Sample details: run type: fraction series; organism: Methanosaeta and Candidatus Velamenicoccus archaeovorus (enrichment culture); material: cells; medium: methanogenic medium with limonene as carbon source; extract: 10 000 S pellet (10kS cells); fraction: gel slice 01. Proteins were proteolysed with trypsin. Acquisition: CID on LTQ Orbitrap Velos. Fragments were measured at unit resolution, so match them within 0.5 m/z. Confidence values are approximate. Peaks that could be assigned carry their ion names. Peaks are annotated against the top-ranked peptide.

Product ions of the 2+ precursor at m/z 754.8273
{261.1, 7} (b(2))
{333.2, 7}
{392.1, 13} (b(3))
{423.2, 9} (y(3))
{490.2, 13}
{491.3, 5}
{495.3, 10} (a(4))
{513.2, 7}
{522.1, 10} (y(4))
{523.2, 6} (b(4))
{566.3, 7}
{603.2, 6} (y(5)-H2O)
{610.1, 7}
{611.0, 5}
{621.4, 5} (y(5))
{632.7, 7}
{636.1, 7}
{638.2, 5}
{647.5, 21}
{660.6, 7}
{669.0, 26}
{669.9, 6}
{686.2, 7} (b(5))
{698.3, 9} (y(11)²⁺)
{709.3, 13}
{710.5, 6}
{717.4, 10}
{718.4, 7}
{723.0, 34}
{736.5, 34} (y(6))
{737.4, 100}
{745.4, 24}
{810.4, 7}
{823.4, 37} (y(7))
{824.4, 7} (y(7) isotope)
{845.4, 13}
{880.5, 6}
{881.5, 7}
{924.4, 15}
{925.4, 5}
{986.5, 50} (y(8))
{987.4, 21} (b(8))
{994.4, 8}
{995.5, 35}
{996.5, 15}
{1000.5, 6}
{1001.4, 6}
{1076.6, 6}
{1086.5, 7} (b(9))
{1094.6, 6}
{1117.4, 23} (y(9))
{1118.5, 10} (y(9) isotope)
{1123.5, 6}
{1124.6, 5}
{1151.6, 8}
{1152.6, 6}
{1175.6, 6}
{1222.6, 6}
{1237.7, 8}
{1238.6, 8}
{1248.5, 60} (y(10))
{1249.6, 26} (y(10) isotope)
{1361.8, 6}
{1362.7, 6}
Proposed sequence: LM(ox)MMYSDVVM(ox)EK
Reliability: 90%
Could also be: LMM(ox)MYSDVVM(ox)EK [5%]
Modifications: oxidation on M2 and oxidation on M10
Bond coverage: 9 of 11
Order not fixed by the main ion series: M10-K12